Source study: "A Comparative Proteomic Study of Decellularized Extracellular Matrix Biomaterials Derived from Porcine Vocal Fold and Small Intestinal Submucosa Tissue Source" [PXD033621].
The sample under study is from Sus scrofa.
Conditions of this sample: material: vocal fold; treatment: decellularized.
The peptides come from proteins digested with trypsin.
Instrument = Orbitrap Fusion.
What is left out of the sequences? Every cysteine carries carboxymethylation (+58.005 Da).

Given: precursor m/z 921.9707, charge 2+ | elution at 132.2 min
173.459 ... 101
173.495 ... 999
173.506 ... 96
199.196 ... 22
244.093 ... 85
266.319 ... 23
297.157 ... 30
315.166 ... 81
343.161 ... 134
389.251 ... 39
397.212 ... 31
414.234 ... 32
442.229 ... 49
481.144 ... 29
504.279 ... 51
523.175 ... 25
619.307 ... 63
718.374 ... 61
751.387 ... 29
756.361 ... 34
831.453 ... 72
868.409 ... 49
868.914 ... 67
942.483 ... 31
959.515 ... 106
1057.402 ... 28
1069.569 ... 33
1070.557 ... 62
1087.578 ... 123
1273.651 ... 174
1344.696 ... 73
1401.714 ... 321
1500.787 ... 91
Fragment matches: [(244.09, "b3"), (315.17, "a4"), (343.16, "b4"), (389.25, "y3"), (414.23, "a5"), (442.23, "b5"), (504.28, "y4"), (619.31, "y5"), (718.37, "y6"), (756.36, "b8"), (831.45, "y7"), (942.48, "y8-NH3"), (959.52, "y8"), (1069.57, "y9-H2O"), (1070.56, "y9-NH3"), (1087.58, "y9"), (1273.65, "y10"), (1344.70, "y11"), (1401.71, "y12"), (1500.79, "y13")]
Candidate sequences:
- GDAVVGAWQQLVDDTLR | 0.99
Modified residues: none
Calculated mass: 1841.9272 Da
Precursor mass error: -0.2 ppm
Matched intensity: 53%
Bond coverage: 12 of 16
Precursor neutral mass: 1841.927 Da
Residues whose order the peaks leave open: G1-A3, T15-R17